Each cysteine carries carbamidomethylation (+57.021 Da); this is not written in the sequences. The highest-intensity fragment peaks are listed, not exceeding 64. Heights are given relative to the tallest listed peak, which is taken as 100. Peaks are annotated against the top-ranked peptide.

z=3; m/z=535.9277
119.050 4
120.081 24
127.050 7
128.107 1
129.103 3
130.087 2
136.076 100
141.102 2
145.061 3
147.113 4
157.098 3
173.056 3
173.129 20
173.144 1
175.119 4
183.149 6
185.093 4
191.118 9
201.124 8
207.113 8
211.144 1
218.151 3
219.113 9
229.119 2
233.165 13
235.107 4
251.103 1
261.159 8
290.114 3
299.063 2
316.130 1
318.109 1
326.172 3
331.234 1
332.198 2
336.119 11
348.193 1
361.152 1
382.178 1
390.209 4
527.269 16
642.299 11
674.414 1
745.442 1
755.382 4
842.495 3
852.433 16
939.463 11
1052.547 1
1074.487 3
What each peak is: 175.119 y1 +R, 390.209 y3 +TN, 527.269 y4 +H, 642.299 y5 +D, 755.382 y6 +I, 852.433 y7 +P, 939.463 y8 +S, 1052.547 y9 +L, 173.056 b2 +GD, 336.119 b3 +Y, 318.109 b3-H2O, 145.061 a2, 157.098 internal SP-CO, 173.129 internal LS-CO, 183.149 internal PI-CO, 185.093 internal SP, 191.118 internal AF-CO, 201.124 internal LS, 207.113 internal YA-CO, 211.144 internal PI, 219.113 internal AF, 229.119 internal ID, 233.165 internal FL-CO, 235.107 internal YA, 261.159 internal FL, 326.172 internal PID, 332.198 internal AFL, 348.193 internal FLS, 382.178 internal YAF, 120.081 immonium F, 136.076 immonium Y
Candidates:
  GDYAFLSPIDHTNR, 99%
Modifications: none | Monoisotopic mass: 1604.7583 Da | Share of listed intensity explained: 87% | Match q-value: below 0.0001 | Order not shown by the fragments: G1-D2, A4-F5, T12-N13

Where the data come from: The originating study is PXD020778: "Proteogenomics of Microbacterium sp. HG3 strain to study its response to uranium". The sample is from Microbacterium sp. Enzyme: trypsin. MS/MS acquired on Q Exactive HF.